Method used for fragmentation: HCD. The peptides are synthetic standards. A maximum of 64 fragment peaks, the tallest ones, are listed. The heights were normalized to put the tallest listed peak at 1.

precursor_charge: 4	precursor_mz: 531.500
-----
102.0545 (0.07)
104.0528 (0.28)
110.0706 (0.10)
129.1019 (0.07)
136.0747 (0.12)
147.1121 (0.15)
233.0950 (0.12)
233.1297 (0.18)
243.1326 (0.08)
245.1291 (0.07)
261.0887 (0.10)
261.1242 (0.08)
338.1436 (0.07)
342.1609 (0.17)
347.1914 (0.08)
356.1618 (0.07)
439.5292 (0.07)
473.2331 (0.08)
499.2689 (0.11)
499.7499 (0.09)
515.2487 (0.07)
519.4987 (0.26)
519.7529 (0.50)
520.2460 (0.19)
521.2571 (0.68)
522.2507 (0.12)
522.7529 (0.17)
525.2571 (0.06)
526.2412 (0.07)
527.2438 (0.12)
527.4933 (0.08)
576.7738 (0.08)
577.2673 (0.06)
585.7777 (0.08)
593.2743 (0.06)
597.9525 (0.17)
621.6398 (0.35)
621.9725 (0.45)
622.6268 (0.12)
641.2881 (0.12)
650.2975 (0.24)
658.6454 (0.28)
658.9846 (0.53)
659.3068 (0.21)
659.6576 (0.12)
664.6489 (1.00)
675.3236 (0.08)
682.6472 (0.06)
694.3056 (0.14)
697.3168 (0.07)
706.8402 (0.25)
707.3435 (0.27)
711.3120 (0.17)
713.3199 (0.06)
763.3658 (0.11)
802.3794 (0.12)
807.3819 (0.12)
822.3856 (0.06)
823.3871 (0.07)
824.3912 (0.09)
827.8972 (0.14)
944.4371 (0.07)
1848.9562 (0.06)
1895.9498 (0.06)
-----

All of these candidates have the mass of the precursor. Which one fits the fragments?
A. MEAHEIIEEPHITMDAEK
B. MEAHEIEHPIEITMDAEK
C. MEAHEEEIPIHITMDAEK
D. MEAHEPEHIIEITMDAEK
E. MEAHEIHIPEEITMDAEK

A fits best. In terms of matched b and y ions, the counts are 18 for A, 14 for B, 11 for C, 11 for D and 13 for E.

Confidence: 0.99
Peak identities: y17+++ (664.6489) | y9++ (521.2571) | y16+++ iso1 (621.9725) | y16+++ (621.6398) | Imm-M (104.0528) | y12++ iso1 (707.3435) | y12++ (706.8402) | y11++ (650.2975) | b6 (711.3120) | y15+++ (597.9525) | y1 (147.1121) | y6 (694.3056) | y14++ (827.8972) | precursor-NH3++++ (527.2438) | a2 (233.0950) | y7 (807.3819) | y11-H2O++ (641.2881) | Imm-H (110.0706) | b2 (261.0887) | b7 (824.3912) | precursor-NH3++++ iso1 (527.4933) | y10-H2O++ (576.7738) | y3 (347.1914) | y10++ (585.7777) | int. EI (243.1326) | y1-H2O (129.1019) | int. EAH (338.1436) | y8 (944.4371) | b11+++ (439.5292) | Imm-E (102.0545) | b6++ (356.1618) | y10-NH3++ (577.2673) | b14-H2O++ (822.3856)